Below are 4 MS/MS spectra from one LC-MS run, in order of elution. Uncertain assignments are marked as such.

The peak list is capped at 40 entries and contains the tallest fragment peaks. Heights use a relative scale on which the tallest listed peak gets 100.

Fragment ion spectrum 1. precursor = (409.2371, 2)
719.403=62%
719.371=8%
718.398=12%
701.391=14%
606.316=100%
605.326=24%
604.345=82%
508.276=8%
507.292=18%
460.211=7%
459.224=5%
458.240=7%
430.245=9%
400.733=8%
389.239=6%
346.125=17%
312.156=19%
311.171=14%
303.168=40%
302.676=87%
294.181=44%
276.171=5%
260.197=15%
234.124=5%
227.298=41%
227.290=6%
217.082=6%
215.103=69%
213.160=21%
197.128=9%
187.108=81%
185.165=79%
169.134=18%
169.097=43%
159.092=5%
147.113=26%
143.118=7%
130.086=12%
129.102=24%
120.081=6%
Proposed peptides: unassigned
Neutral mass: 816.460 Da

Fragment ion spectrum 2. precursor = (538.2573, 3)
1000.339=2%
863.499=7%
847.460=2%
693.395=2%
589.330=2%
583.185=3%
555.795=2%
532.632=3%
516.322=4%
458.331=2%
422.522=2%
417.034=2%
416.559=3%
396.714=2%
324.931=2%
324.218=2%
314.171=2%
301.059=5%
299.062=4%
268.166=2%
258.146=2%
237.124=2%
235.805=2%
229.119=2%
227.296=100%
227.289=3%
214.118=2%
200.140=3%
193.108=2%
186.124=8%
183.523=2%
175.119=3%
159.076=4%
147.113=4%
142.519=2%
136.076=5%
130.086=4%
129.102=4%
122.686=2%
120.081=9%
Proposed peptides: no confident match
Neutral mass: 1611.750 Da

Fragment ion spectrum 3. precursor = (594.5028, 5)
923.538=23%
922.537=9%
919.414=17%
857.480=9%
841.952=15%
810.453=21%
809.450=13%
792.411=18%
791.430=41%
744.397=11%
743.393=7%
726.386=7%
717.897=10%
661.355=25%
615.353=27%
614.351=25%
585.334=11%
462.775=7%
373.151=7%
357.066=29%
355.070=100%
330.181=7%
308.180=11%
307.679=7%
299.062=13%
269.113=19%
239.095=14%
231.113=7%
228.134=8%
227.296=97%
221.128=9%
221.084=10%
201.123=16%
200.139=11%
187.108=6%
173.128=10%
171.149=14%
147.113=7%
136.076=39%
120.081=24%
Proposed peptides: not identified
Neutral mass: 2967.478 Da

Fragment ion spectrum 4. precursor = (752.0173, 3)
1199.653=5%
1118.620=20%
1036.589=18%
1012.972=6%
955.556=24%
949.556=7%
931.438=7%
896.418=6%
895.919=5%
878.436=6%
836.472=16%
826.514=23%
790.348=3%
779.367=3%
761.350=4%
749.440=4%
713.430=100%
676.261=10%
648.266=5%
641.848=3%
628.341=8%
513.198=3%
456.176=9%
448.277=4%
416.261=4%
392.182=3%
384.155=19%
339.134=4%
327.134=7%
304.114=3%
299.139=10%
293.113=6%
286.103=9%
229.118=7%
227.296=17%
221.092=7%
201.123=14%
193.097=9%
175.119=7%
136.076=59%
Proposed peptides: unassigned
Neutral mass: 2253.030 Da
Several fragments fit a peptide of similar m/z: GYYYEIPSIGAIR (2+, m/z 751.39): 175.119 -> y1, 221.092 -> b2, 384.155 -> b3, 416.261 -> y4, 676.261 -> b5, 713.430 -> y7, 826.514 -> y8, 955.556 -> y9, 1118.620 -> y10

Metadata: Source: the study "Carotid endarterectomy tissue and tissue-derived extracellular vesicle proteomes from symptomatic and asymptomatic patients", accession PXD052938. Taxonomy: Homo sapiens. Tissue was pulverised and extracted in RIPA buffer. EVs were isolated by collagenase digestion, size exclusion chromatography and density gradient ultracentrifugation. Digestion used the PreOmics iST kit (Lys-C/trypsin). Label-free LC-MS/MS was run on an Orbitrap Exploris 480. The peptides come from proteins digested with trypsin. Instrument: Orbitrap Exploris 480; fragmentation: HCD.